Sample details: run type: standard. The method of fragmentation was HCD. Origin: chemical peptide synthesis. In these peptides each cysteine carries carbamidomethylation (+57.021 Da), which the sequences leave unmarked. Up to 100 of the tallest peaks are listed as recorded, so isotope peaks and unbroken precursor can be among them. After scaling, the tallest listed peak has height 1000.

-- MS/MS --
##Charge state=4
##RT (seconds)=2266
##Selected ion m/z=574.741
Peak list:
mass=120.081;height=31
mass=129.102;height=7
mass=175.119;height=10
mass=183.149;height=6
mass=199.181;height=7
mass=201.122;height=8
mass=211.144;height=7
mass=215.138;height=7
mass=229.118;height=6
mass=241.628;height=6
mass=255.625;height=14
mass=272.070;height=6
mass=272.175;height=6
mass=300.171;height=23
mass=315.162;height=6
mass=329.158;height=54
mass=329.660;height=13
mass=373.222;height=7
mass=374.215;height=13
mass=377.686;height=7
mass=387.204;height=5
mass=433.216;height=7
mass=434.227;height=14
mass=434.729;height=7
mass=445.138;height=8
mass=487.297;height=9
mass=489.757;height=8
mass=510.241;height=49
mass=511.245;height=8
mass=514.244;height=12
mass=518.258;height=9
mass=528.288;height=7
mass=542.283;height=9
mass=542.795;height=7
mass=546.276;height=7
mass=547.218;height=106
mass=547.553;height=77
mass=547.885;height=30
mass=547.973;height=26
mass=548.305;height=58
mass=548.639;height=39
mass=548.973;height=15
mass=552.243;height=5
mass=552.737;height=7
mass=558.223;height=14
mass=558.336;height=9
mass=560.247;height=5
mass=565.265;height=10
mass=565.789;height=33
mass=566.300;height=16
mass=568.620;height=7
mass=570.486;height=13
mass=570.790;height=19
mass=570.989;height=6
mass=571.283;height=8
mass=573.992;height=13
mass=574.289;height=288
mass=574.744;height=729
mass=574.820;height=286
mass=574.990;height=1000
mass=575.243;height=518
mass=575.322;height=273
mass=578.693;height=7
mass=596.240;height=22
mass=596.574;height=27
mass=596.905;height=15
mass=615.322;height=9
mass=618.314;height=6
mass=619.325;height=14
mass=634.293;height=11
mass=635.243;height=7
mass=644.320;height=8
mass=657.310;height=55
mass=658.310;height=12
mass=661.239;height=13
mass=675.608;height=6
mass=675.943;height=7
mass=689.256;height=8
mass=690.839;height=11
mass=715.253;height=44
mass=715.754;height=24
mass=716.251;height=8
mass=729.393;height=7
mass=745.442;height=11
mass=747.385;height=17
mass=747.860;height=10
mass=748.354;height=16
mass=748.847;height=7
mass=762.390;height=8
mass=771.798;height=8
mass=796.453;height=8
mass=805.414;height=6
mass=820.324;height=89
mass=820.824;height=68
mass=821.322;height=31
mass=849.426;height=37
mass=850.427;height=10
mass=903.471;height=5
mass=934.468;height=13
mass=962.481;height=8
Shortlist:
1) RDTHFPICIFCCGCCHR: 99%
Modified residues: only the fixed ones | Calculated monoisotopic mass: 2294.9377 Da | Neutral mass: 2294.935 Da | Order taken from the database: R1-D2, T3-H4, G13-H16
Ions assigned: y1 (175.12) | y5 (689.26) | y8^2 (578.69) | y9^2 (635.24) | y10^2 (715.25) | y11^2 (771.80) | y12^2 (820.32) | y12^3 (547.22) | y13^3 (596.24) | y15^3 (675.61) | b4 (510.24) | b4^2 (255.63) | b5 (657.31) | b5^2 (329.16) | b6^2 (377.69) | b7^2 (434.23) | b8^2 (514.24) | b9^2 (570.79) | b10^2 (644.32) | b7-H2O (849.43) | precursor-NH3^4 (570.49) | precursor^4 (574.74) | int(PI-CO) (183.15) | int(PI) (211.14) | int(ICI) (387.20) | F immonium (120.08) | b5^2 iso1 (329.66) | b7^2 iso1 (434.73) | b4 iso1 (511.25) | y12^3 iso1 (547.55) | y12^3 iso2 (547.89) | precursor^4 iso1 (574.99) | precursor^4 iso2 (575.24) | y13^3 iso1 (596.57) | y13^3 iso2 (596.91) | b5 iso1 (658.31) | y15^3 iso1 (675.94) | y10^2 iso1 (715.75) | y10^2 iso2 (716.25) | y12^2 iso1 (820.82) | y12^2 iso2 (821.32) | b7-H2O iso1 (850.43)